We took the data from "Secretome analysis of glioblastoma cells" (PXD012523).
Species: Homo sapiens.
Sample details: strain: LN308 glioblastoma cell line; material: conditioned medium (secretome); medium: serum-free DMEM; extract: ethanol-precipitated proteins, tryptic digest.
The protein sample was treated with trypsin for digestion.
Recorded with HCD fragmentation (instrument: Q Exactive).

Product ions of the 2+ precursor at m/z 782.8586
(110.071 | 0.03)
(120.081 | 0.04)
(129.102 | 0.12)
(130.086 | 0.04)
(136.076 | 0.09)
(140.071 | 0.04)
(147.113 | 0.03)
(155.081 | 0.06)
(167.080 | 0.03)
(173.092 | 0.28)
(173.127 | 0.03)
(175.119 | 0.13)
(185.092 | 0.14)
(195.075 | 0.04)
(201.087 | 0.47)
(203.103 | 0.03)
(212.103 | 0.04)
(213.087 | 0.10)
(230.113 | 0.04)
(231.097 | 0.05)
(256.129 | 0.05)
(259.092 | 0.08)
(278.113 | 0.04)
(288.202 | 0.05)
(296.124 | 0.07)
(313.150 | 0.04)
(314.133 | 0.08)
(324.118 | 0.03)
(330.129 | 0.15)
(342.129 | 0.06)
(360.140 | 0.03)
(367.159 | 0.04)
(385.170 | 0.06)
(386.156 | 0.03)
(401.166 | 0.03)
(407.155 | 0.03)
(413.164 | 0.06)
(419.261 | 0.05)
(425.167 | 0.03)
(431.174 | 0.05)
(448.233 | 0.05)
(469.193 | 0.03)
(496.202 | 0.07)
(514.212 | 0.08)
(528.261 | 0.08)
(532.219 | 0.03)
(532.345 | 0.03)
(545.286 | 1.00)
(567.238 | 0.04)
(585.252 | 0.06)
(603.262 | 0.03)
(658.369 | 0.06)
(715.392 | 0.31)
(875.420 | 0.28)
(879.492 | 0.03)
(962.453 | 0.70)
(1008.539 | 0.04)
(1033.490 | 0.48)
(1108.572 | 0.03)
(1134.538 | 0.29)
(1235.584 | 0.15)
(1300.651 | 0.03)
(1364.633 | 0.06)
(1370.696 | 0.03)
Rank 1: AEETTASC[Carbamidomethyl]GLPC[Carbamidomethyl]LR
How sure: confident, 99%
Calculated mass: 1563.7021 Da
Share of listed intensity explained: 78%
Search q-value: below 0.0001
Protein match: Signal peptide, CUB and EGF-like domain-containing protein 3 (SCUBE3, Q8IX30)
Protein's organism: Homo sapiens
Observed mass: 1563.703 Da
Fragment ions: 545.286: y4 | 962.453: y8 | 1033.490: y9 | 201.087: b2 | 715.392: y6 | 1134.538: y10 | 875.420: y7 | 173.092: a2 | 1235.584: y11 | 330.129: b3 | 185.092: int(TT-H2O) | 175.119: y1 | 213.087: int(ET-H2O) | 528.261: y4-NH3 | 514.212: b5-H2O | 259.092: int(EE) | 658.369: y5 | 1364.633: y12 | 413.164: b4-H2O | 585.252: b6-H2O | 342.129: int(EET-H2O) | 431.174: b4 | 288.202: y2 | 448.233: y3 | 231.097: int(ET) | 203.103: int(TT) | 532.219: b5 | 360.140: int(EET) | 603.262: b6